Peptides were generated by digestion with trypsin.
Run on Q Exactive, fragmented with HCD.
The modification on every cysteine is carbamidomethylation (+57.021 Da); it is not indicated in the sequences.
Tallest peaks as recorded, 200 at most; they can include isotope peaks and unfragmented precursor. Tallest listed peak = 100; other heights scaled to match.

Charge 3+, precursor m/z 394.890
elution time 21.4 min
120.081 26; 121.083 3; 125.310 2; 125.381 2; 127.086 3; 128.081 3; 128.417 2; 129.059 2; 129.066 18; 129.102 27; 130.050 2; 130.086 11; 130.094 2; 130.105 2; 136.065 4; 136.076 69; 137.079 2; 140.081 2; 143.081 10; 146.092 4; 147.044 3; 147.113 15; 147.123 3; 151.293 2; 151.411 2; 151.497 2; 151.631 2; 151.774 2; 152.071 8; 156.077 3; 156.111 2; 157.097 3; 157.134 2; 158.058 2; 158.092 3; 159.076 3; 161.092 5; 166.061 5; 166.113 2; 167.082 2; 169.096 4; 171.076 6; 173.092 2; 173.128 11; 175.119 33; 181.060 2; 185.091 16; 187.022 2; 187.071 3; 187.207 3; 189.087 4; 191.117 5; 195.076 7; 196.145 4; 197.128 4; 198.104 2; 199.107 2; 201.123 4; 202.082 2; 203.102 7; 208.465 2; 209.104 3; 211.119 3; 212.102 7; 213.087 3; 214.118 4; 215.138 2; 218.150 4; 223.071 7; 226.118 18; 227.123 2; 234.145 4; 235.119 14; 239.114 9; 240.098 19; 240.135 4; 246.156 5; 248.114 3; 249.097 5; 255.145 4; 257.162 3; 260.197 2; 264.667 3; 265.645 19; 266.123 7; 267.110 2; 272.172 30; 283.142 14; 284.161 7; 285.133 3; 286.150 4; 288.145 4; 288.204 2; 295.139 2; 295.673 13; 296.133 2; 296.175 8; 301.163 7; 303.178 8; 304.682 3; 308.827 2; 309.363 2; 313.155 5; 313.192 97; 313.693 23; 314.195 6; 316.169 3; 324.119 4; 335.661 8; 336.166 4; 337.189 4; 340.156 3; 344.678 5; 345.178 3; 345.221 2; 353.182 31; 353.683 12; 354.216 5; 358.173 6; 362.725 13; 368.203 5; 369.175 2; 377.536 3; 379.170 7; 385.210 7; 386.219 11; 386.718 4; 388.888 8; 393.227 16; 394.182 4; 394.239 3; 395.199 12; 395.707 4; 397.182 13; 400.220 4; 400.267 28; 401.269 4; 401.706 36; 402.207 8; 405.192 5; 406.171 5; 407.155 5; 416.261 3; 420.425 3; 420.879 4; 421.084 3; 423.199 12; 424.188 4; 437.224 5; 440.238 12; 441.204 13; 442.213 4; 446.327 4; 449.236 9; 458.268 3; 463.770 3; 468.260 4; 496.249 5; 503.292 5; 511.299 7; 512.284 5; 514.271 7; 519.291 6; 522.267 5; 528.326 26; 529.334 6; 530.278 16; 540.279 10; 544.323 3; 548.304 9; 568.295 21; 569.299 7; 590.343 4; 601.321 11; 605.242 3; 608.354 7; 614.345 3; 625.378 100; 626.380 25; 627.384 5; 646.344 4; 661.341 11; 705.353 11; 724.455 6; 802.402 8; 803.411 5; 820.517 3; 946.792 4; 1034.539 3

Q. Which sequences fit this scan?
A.
1. QQTTVPQKPR, probability 0.99

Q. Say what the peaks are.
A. 158.092 y(1)-NH3; 175.119 y(1); 239.114 b(2)-H2O; 240.098 b(2)-NH3; 255.145 y(2)-NH3; 264.667 y(4)++; 272.172 y(2); 304.682 y(5)-NH3++; 313.192 y(5)++; 313.693 y(5)++ isotope; 314.195 y(5)++ 2nd isotope; 354.216 y(6)-NH3++; 358.173 b(3); 362.725 y(6)++; 388.888 p-H2O+++; 400.267 y(3); 401.269 y(3) isotope; 463.770 y(8)++; 511.299 y(4)-NH3; 519.291 y(9)-NH3++; 528.326 y(4); 529.334 y(4) isotope; 540.279 b(5)-H2O; 608.354 y(5)-NH3; 625.378 y(5); 626.380 y(5) isotope; 627.384 y(5) 2nd isotope

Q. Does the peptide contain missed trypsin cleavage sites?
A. Zero missed sites.

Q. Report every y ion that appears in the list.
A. y1, y2, y3, y4, y5, y6 and y8.